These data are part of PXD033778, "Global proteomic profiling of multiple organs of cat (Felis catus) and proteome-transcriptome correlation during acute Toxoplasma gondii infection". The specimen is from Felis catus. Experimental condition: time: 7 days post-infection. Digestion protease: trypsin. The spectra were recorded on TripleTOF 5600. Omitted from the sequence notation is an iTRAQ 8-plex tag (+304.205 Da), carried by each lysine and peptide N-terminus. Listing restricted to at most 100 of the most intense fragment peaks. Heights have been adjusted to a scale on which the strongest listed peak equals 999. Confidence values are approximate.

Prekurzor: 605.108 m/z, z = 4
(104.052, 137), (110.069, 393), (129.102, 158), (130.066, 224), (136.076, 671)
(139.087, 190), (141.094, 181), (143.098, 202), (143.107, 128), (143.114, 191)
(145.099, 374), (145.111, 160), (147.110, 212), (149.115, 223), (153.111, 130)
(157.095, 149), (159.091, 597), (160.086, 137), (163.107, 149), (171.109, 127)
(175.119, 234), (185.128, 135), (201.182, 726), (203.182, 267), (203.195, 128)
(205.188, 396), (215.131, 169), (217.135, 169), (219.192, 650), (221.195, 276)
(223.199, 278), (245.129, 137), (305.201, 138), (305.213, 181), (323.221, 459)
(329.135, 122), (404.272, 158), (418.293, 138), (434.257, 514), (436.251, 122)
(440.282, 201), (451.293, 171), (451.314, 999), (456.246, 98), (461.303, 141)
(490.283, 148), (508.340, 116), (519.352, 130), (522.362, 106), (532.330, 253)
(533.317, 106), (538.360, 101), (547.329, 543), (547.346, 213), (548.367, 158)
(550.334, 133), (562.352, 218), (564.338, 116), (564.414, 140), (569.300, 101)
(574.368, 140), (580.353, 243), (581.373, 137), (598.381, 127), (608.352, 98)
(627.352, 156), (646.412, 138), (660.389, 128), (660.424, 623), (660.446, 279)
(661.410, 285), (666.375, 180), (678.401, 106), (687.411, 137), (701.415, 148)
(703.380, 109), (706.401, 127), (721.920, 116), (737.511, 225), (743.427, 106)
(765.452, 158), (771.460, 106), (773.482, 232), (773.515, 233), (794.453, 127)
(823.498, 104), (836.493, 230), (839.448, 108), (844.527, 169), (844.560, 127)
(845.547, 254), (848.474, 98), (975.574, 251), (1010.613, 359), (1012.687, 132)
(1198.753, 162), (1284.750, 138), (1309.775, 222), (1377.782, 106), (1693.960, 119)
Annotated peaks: 104.052 is M immonium, 305.213 is tag ion, 434.257 is b1, 451.314 is y1, 519.352 is a2, 547.346 is b2, 562.352 is y2-H2O, 564.338 is y4(2+), 580.353 is y2, 660.424 is b3, 721.920 is y7(2+), 773.515 is b4, 844.560 is b5, 975.574 is b6
Candidates:
1. EILLAMLMADKEK (confidence 99%)
PTMs: only the fixed ones
Formula: C87[13C]21H189N24[15N]3O29S2
Bonds covered: 9 of 12
Protein's organism: Felis catus